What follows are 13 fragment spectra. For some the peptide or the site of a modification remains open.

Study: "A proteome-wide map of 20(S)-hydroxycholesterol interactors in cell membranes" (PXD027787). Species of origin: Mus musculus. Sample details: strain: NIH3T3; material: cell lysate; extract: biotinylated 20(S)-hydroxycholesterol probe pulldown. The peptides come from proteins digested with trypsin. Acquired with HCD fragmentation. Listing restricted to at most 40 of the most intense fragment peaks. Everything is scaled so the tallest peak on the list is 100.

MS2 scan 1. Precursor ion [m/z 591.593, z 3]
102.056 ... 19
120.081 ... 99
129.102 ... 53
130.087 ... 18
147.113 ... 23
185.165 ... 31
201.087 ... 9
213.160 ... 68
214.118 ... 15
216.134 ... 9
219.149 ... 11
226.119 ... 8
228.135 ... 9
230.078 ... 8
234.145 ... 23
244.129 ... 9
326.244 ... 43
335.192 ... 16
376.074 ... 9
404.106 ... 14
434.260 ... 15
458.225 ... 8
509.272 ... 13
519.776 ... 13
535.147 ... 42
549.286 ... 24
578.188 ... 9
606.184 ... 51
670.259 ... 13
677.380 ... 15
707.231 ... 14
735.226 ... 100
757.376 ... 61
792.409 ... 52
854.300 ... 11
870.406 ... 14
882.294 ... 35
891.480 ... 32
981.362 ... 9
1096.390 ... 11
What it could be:
1. M(ox)GC(cam)GMAE(-h2o)FVDKDVTSK 0.60
2. MGC(cam)GM(ox)AE(-h2o)FVDKDVTSK 0.10
The fragments leave the site open.
Ions assigned, assuming the first: b7 (735.226), F immonium (120.081), y1-H2O (129.102), y7 (792.409), b6-H2O (606.184), b5-H2O (535.147), b8 (882.294), y8 (891.480), y5 (549.286), y1 (147.113), y2 (234.145), y1-NH3 (130.087), y3 (335.192), y6 (677.380), y4 (434.260), b4-H2O (404.106), a7 (707.231), b12^2 (670.259), y9^2 (519.776), b10 (1096.390), a8 (854.300), y2-H2O (216.134), b9 (981.362), internal DK (244.129), internal VDKD (458.225)

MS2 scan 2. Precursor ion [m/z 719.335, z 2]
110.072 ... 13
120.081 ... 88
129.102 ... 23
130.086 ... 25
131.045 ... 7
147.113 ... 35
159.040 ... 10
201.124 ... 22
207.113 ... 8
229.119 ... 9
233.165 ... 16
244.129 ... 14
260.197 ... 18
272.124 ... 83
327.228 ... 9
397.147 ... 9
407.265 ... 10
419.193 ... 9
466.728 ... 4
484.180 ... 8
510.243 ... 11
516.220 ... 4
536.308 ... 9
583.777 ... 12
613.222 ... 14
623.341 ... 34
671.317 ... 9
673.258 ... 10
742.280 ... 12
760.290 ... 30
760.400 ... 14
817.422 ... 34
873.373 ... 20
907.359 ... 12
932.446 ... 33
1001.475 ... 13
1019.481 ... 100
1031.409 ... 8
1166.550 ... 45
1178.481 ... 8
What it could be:
1. (carb)-DLFSDGHSEFLK 0.90
Ions assigned: y9 (1019.481), F immonium (120.081), b2 (272.124), y10 (1166.550), y1 (147.113), y5 (623.341), y7 (817.422), y8 (932.446), y1-NH3 (130.086), y1-H2O (129.102), y2 (260.197), a2 (244.129), y6 (760.400), y9-H2O (1001.475), H immonium (110.072), y10^2 (583.777), y9^2 (510.243), y3 (407.265), b1 (159.040), b3 (419.193), internal SDGH (397.147), y4 (536.308), b10 (1178.481), b9 (1031.409), a1 (131.045), y8^2 (466.728)

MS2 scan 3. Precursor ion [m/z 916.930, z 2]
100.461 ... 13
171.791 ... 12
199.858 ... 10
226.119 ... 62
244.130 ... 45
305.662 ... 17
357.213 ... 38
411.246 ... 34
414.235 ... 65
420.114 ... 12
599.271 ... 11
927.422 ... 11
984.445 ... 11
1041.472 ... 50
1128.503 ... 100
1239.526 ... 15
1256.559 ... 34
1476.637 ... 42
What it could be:
1. (carb)-SLLGYQSGGGSAGEDHVR 0.90
Ions assigned: y12 (1128.503), b4 (414.235), b2-H2O (226.119), y11 (1041.472), b2 (244.130), y15 (1476.637), b3 (357.213), y3 (411.246), y13 (1256.559), y13-NH3 (1239.526), y10 (984.445), y9 (927.422)

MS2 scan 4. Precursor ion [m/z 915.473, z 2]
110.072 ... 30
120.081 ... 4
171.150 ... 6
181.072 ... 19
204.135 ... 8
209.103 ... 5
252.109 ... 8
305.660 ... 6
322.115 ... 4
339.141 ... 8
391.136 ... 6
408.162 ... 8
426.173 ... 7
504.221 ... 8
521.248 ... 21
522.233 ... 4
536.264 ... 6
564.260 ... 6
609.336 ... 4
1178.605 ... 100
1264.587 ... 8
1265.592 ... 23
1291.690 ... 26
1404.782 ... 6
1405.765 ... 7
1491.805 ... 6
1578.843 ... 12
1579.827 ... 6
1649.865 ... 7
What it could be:
1. (carb)-HASSILPITEFSDITR 0.40
Ions assigned: y10 (1178.605), H immonium (110.072), y11 (1291.690), b5-H2O (521.248), b1 (181.072), y14 (1578.843), b4-H2O (408.162), b2 (252.109), b3 (339.141), b4 (426.173), y15 (1649.865), y13 (1491.805), y12 (1404.782), F immonium (120.081)

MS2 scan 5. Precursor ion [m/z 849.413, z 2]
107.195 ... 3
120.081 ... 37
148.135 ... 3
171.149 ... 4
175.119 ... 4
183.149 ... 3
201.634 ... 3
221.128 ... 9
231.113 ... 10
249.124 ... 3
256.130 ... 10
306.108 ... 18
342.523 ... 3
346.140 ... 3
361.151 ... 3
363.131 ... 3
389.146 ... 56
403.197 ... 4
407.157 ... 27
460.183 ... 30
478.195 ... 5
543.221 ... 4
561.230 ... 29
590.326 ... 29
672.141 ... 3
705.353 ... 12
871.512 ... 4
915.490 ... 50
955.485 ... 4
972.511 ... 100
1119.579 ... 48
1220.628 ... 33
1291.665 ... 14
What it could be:
1. (carb)-DFTATFGPLDSLNTR 0.85
Ions assigned: y9 (972.511), b3-H2O (389.146), y8 (915.490), y10 (1119.579), F immonium (120.081), y11 (1220.628), b4-H2O (460.183), b5-H2O (561.230), y5 (590.326), b3 (407.157), b2 (306.108), y12 (1291.665), y6 (705.353), internal FT-H2O (231.113), internal FT-CO (221.128), b4 (478.195), y9-NH3 (955.485), internal TFGP (403.197), y1 (175.119), internal FT (249.124)

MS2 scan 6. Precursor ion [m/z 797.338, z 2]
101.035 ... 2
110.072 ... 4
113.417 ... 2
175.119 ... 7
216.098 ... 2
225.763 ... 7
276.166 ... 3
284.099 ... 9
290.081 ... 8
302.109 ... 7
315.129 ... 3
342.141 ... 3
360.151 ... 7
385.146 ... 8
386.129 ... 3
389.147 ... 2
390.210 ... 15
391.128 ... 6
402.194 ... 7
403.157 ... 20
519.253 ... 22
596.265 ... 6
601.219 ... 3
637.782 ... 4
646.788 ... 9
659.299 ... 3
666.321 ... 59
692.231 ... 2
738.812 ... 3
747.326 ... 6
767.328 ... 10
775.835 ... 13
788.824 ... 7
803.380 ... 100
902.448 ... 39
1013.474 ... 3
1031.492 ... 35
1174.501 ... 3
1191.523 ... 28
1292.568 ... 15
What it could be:
1. (carb)-GSNTC(cam)EVHFENTR 0.90
Ions assigned: y6 (803.380), y5 (666.321), y7 (902.448), y8 (1031.492), y9 (1191.523), y4 (519.253), b4 (403.157), y10 (1292.568), y3 (390.210), y10^2 (646.788), b3-H2O (284.099), b4-H2O (385.146), internal C(cam)E (290.081), y1 (175.119), parent-NH3^2 (788.824), b3 (302.109), y6^2 (402.194), y9^2 (596.265), y12^2 (747.326), internal TC(cam)E (391.128), y10-H2O^2 (637.782), H immonium (110.072), y2 (276.166), y8-H2O (1013.474), b4-NH3 (386.129), y9-NH3 (1174.501), y12-NH3^2 (738.812), internal NT (216.098), b1 (101.035), internal C(cam)EV (389.147), b6 (692.231)

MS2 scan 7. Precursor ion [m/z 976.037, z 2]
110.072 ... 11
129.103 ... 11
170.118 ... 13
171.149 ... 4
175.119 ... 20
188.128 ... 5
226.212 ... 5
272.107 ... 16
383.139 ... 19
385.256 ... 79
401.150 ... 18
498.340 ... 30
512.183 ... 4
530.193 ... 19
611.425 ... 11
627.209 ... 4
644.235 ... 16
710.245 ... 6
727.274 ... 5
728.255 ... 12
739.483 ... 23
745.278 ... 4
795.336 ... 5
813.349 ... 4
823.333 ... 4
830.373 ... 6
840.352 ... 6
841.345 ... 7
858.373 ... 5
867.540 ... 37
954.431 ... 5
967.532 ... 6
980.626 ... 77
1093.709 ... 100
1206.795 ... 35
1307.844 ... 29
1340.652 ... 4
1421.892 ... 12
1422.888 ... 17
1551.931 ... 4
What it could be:
1. C(pyrocam)KEENTIILQQLLPLR 0.75
Ions assigned: y9 (1093.709), y3 (385.256), y8 (980.626), y7 (867.540), y10 (1206.795), y4 (498.340), y11 (1307.844), y6 (739.483), y1 (175.119), b3-H2O (383.139), b4 (530.193), b3 (401.150), y12 M+1 (1422.888), b5 (644.235), b2 (272.107), y12 (1421.892), b6-NH3 (728.255), y5 (611.425), b7-NH3 (841.345), a7 (830.373), b7-H2O (840.352), parent-NH3^2 (967.532), b6-H2O (727.274), b8-NH3 (954.431), b7 (858.373), b4-H2O (512.183), b11 (1340.652), b6 (745.278), b5-NH3 (627.209)

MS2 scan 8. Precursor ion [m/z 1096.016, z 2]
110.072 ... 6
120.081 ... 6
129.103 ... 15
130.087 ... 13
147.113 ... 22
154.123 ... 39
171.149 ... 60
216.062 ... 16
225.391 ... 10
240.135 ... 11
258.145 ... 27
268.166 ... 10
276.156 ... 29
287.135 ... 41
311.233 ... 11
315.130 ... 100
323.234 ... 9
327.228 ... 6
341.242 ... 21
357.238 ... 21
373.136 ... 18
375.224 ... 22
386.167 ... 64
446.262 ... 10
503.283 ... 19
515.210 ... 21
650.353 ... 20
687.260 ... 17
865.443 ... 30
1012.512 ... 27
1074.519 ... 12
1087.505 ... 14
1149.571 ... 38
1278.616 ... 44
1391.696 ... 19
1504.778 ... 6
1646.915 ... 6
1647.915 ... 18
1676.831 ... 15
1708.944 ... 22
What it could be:
1. (carb)-GDVAEGDLIEHFSQFGAVEK 0.90
Ions assigned: b3 (315.130), b4 (386.167), y11 (1278.616), a3 (287.135), y10 (1149.571), y8 (865.443), y2 (276.156), y2-H2O (258.145), y9 (1012.512), y1 (147.113), y3 (375.224), b5 (515.210), y6 (650.353), y5 (503.283), y12 (1391.696), internal AEGD (373.136), b7 (687.260), b2 (216.062), y15 (1676.831), y1-H2O (129.103), parent-NH3^2 (1087.505), y1-NH3 (130.087), y4 (446.262), F immonium (120.081), H immonium (110.072), y13 (1504.778)

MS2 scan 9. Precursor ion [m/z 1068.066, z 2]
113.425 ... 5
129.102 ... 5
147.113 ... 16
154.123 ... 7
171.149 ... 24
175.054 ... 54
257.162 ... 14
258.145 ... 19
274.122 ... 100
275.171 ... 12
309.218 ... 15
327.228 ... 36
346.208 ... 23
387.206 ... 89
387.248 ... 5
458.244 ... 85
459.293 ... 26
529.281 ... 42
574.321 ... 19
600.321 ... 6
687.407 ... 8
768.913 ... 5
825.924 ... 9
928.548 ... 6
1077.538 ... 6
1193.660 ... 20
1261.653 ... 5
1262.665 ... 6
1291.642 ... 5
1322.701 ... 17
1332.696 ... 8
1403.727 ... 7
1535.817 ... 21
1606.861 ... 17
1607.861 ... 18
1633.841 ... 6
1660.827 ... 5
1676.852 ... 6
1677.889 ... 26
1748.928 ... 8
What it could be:
1. (carb)-MVLAAAGGVEHQQLLDLAQK 0.90
Ions assigned: b2 (274.122), b3 (387.206), b4 (458.244), b1 (175.054), b5 (529.281), y4 (459.293), y16 (1677.889), y3 (346.208), y14 (1535.817), y10 (1193.660), y2-NH3 (258.145), y5 (574.321), y15 M+1 (1607.861), y11 (1322.701), y15 (1606.861), y1 (147.113), y2-H2O (257.162), y2 (275.171), y6 (687.407), y17 (1748.928), y8 (928.548), b6 (600.321), b16 (1676.852), y1-H2O (129.102)

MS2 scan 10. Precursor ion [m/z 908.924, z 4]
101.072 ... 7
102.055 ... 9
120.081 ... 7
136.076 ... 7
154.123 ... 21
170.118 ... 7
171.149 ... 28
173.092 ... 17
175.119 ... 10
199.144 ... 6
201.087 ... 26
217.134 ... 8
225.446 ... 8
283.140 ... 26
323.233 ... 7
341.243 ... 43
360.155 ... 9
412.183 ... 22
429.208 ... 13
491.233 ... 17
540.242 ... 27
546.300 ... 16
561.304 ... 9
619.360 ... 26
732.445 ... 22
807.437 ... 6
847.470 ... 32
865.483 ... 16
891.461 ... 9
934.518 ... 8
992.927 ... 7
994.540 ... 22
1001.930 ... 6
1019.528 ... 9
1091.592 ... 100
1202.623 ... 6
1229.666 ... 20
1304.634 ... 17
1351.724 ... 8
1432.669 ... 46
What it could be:
1. AEEGQYSLNFHNC(cam)HNSIPGQEQPFDLTVMIR via the M+1 peak 0.45
Ions assigned: y9 (1091.592), y7 (847.470), internal PGQEQ (540.242), y5 (619.360), b2 (201.087), internal PGQ (283.140), internal PGQE (412.183), y8 (994.540), y6 (732.445), a2 (173.092), y9^2 (546.300), y1 (175.119), E immonium (102.055), internal PFD (360.155), Q immonium (101.072), F immonium (120.081), Y immonium (136.076), y10-NH3 (1202.623)

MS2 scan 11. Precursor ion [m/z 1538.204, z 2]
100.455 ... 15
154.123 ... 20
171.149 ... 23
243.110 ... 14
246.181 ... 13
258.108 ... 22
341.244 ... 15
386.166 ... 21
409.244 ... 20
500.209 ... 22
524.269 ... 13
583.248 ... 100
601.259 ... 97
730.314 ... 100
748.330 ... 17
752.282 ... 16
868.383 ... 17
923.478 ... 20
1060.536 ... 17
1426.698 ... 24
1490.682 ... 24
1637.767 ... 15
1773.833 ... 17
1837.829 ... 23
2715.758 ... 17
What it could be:
1. (carb)-DVQNTFYDIVAEFGPM(ox)EHTQAVDYVK 0.90
Ions assigned: b5-H2O (583.248), b6-H2O (730.314), b5 (601.259), y13-CH4SO (1426.698), y13 (1490.682), y16 (1837.829), b4 (500.209), b2 (258.108), b3 (386.166), y3 (409.244), y8 (923.478), y9 (1060.536), y16-CH4SO (1773.833), b6 (748.330), y14 (1637.767), internal QN (243.110), y2 (246.181), y4 (524.269)

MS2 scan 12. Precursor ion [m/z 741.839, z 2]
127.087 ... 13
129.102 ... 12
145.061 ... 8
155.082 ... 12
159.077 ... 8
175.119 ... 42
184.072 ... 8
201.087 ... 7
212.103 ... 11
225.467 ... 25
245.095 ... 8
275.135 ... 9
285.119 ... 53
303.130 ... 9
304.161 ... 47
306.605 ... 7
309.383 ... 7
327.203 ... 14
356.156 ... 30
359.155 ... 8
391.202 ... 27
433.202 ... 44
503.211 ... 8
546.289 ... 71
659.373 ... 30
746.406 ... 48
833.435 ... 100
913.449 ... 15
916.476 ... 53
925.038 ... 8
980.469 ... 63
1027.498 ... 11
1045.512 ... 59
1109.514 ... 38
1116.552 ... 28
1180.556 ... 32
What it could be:
1. (carb)-TGTAEM(ox)SSILEER 0.90
Ions assigned: y7 (833.435), y4 (546.289), y8 (980.469), y9-CH4SO (1045.512), y8-CH4SO (916.476), b3-H2O (285.119), y6 (746.406), y2 (304.161), y3 (433.202), y1 (175.119), y9 (1109.514), y10 (1180.556), b4-H2O (356.156), y5 (659.373), y10-CH4SO (1116.552), b3 (303.130), a3 (275.135), internal GT (159.077), internal GTAE (359.155), b2-H2O (184.072), b5 (503.211), b1 (145.061), internal AE (201.087)

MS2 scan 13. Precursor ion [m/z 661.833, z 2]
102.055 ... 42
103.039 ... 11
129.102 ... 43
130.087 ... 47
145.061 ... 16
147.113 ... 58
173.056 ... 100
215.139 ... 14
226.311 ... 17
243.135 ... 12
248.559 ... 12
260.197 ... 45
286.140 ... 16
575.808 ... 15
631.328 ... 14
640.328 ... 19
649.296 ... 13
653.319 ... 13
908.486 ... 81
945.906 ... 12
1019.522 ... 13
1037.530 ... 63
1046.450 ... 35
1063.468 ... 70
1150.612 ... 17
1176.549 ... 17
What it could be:
1. (carb)-ELESFREELK 0.90
Ions assigned: b1 (173.056), y7 (908.486), b8 (1063.468), y8 (1037.530), y1 (147.113), y1-NH3 (130.087), y2 (260.197), y1-H2O (129.102), E immonium (102.055), b8-NH3 (1046.450), y9 (1150.612), b9 (1176.549), a1 (145.061), b2 (286.140), y9^2 (575.808), internal LE-CO (215.139), parent-NH3^2 (653.319), y8-H2O (1019.522), internal LE (243.135)